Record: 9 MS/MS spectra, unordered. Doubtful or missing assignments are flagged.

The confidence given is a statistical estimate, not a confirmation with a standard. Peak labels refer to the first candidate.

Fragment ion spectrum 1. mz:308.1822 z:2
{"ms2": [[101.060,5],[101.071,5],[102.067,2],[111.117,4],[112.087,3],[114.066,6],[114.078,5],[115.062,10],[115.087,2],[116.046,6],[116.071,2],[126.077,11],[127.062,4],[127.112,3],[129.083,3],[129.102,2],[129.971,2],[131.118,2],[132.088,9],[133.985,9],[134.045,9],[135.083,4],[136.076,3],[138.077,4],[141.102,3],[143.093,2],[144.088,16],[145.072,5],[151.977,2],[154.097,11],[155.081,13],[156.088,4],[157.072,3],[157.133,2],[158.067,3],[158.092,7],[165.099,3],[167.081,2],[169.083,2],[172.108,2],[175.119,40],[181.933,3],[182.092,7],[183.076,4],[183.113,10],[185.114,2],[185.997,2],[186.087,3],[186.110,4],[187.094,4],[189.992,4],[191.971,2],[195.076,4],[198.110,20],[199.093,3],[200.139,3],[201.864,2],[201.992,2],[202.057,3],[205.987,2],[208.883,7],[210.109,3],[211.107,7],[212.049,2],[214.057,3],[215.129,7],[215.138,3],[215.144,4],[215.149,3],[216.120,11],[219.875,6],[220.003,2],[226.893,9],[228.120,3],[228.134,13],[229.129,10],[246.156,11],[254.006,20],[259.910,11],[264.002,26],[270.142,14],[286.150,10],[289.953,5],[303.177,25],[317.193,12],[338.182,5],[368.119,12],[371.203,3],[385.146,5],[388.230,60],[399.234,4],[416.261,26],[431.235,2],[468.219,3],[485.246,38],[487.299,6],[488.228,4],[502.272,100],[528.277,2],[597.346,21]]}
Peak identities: nothing assigned
Proposed sequence: not identified

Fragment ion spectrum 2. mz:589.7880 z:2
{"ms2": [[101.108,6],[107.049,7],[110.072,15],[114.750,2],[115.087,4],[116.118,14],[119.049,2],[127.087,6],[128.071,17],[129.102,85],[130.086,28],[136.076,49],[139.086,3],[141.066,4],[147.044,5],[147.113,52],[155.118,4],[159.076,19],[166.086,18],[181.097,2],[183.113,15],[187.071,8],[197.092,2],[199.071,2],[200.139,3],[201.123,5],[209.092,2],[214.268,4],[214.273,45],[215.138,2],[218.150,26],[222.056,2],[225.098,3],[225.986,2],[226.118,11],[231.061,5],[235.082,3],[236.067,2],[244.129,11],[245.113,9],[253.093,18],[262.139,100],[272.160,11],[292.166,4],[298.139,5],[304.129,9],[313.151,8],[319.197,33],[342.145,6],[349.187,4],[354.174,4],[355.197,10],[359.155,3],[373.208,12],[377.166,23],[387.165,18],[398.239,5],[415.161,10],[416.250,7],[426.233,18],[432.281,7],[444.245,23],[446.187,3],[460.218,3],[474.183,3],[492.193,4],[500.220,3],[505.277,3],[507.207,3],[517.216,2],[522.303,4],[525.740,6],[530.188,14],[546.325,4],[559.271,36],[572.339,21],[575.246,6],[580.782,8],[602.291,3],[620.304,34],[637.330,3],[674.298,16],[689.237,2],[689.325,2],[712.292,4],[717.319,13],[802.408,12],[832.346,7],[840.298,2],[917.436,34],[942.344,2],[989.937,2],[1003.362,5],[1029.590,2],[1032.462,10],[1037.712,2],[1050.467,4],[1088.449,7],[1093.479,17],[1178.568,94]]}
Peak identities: nothing assigned
Proposed sequence: unidentified

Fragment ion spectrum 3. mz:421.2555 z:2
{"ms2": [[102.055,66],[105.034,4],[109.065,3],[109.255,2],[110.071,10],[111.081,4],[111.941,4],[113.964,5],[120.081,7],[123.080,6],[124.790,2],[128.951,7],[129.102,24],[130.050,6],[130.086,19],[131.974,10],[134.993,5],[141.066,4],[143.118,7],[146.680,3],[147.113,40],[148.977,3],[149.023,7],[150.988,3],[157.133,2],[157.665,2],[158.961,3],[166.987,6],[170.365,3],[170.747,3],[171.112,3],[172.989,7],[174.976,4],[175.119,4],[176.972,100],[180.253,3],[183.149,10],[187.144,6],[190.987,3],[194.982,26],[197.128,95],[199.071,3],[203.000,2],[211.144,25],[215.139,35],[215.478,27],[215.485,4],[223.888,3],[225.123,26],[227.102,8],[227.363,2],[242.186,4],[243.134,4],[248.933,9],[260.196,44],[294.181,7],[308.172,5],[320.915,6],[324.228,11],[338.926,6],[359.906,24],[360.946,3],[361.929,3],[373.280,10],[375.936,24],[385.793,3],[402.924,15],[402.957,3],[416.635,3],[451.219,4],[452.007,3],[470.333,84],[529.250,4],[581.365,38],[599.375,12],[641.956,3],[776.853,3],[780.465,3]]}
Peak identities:
mz,ion
102.055,a1
129.102,y1-H2O
130.086,y1-NH3
147.113,y1
215.139,a2
225.123,b2-H2O
242.186,y2-H2O
243.134,b2
260.196,y2
324.228,internal PLL
373.280,y3
451.219,b4-H2O
470.333,y4
581.365,y5-H2O
599.375,y5
Proposed sequence: ELEPLLK 95%
Modifications: none
Order not fixed by the main ion series: E1-L2

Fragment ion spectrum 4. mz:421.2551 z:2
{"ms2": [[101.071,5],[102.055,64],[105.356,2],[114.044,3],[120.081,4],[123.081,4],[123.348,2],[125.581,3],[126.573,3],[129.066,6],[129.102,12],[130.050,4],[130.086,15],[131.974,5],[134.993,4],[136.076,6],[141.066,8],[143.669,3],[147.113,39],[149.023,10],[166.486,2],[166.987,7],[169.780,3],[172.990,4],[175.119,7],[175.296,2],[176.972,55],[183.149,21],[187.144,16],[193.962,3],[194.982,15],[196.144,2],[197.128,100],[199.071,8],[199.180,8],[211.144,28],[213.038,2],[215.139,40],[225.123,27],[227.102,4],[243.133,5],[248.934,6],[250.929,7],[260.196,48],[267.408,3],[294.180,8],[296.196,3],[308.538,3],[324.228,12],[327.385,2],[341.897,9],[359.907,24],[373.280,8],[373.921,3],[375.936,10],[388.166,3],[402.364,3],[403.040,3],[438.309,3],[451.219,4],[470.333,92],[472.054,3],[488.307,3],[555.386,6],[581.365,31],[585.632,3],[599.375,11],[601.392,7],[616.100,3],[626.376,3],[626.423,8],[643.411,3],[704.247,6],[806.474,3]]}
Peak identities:
mz,ion
102.055,a1
129.102,y1-H2O
130.086,y1-NH3
147.113,y1
183.149,internal PL-CO
211.144,internal PL
215.139,a2
225.123,b2-H2O
227.102,internal EP
243.133,b2
260.196,y2
324.228,internal PLL
373.280,y3
451.219,b4-H2O
470.333,y4
581.365,y5-H2O
599.375,y5
Proposed sequence: ELEPLLK 90%
Modifications: none
Order not fixed by the main ion series: E1-L2

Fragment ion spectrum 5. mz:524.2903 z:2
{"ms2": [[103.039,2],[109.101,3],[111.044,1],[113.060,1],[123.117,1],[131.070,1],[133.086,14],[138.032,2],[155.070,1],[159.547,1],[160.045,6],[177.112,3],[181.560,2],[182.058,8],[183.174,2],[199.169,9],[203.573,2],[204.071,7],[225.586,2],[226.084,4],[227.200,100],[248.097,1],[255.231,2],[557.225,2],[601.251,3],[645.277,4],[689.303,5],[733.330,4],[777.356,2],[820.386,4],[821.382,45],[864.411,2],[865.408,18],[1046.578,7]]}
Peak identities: nothing assigned
Proposed sequence: unidentified

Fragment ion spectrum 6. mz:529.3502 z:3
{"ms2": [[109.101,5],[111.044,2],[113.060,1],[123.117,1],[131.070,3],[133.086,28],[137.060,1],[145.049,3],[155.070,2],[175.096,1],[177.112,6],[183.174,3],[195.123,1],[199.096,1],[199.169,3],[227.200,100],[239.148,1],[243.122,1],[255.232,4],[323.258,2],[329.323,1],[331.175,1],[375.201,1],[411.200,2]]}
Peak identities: nothing assigned
Proposed sequence: no confident match

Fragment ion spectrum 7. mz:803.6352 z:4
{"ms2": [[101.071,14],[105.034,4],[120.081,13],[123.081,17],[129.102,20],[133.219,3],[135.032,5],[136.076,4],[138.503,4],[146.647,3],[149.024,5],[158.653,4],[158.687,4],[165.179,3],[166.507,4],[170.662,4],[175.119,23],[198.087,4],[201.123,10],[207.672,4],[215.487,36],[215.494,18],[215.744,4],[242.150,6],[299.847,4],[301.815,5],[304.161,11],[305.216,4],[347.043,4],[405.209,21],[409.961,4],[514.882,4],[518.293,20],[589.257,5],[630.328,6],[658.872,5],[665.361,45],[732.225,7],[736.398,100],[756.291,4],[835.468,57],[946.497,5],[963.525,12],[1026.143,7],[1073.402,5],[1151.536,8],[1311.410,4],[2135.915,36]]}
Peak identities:
mz,ion
101.071,immonium Q
120.081,b2-H2O++
136.076,immonium Y
175.119,y1
242.150,internal LQ
304.161,y2
405.209,y3
518.293,y4
630.328,b5
665.361,y5
736.398,y6
835.468,y7
946.497,y8-NH3
963.525,y8
1151.536,b9
2135.915,b19
Proposed sequence: KQELMTEYQAHETDTGSADLQVAFLTER 90%
Modifications: none
Order not fixed by the main ion series: K1-M5, T6-Q9, A10-D19

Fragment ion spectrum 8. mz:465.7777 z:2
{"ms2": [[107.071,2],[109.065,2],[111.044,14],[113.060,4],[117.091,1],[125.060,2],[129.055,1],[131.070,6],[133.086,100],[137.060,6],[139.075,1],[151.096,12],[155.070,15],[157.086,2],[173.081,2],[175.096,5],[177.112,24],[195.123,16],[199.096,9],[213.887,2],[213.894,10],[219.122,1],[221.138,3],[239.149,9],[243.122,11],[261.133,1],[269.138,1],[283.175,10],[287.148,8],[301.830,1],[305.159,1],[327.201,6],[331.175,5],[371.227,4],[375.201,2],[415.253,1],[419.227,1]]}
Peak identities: nothing assigned
Proposed sequence: no reliable match

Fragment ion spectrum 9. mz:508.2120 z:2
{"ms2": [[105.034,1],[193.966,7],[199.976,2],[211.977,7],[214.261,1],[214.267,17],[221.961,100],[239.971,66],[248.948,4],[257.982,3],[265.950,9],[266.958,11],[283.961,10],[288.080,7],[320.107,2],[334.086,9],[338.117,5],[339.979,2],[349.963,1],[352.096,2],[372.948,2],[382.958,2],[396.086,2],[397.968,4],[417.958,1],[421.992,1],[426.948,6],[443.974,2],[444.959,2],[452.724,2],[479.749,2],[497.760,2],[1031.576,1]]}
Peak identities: nothing assigned
Proposed sequence: no reliable match

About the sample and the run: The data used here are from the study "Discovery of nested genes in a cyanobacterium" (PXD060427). In terms of species, the sample is from Synechocystis sp. PCC 6803. The study combined ribosome profiling and deep proteomics to identify nested genes in the cyanobacterium Synechocystis sp. PCC 6803. FLAG-tagged proteins, including nested-gene products and their host-gene products, with sfGFP-FLAG as control, were expressed from a rhamnose-inducible plasmid and subjected to anti-FLAG co-immunoprecipitation in triplicate. Proteolysis: trypsin. Tandem mass spectra were obtained on Q Exactive HF. The software merged each recognised isotope cluster into one peak at charge 1.